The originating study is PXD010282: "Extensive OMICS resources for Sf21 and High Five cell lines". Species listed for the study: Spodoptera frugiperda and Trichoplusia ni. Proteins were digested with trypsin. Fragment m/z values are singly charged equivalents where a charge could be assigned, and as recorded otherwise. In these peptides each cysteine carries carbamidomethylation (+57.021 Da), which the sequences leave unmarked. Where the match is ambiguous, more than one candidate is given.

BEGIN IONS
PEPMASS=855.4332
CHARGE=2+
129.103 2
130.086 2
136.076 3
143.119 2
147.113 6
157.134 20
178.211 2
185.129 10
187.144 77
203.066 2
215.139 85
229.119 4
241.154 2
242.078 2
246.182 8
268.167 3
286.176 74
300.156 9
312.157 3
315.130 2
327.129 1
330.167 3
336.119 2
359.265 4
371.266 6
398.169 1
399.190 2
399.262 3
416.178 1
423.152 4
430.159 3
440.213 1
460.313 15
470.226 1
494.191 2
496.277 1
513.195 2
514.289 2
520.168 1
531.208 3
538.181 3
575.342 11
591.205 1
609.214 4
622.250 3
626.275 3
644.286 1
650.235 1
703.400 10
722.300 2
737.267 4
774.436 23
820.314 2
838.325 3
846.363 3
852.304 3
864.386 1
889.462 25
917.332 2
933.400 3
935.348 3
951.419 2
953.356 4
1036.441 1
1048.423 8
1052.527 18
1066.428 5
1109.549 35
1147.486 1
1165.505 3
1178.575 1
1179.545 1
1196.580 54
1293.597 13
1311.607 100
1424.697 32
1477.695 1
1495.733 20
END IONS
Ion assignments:
m/z 129.103: y1-H2O
m/z 130.086: y1-NH3
m/z 136.076: imm Y
m/z 147.113: y1
m/z 157.134: LA-CO internal
m/z 185.129: LA internal
m/z 187.144: a2
m/z 203.066: N[Deamidated]S internal
m/z 215.139: b2
m/z 229.119: IN[Deamidated] internal
m/z 246.182: y2
m/z 268.167: b3-H2O
m/z 286.176: b3
m/z 300.156: AIN[Deamidated] internal
m/z 312.157: DTI-H2O internal
m/z 315.130: DAQ internal
m/z 330.167: DTI internal
m/z 336.119: GYD internal
m/z 359.265: y3
m/z 371.266: a4
m/z 399.262: b4
m/z 416.178: AQDT internal
m/z 423.152: N[Deamidated]SGY internal
m/z 430.159: DAQD internal
m/z 460.313: y4
m/z 496.277: b5-H2O
m/z 514.289: b5
m/z 575.342: y5
m/z 703.400: y6
m/z 774.436: y7
m/z 889.462: y8
m/z 1052.527: y9
m/z 1109.549: y10
m/z 1178.575: y11-H2O
m/z 1179.545: y11-NH3
m/z 1196.580: y11
m/z 1293.597: y12-H2O
m/z 1311.607: y12
m/z 1424.697: y13
m/z 1495.733: y14
Candidate: TLAIN[Deamidated]SGYDAQDTIVK
How sure: 99%
Monoisotopic mass: 1708.8519 Da; Mass error: -0.1 ppm; Share of listed intensity explained: 89%; Bonds covered: 14 of 15; Neutral mass: 1708.852 Da; Order taken from the database: T1-L2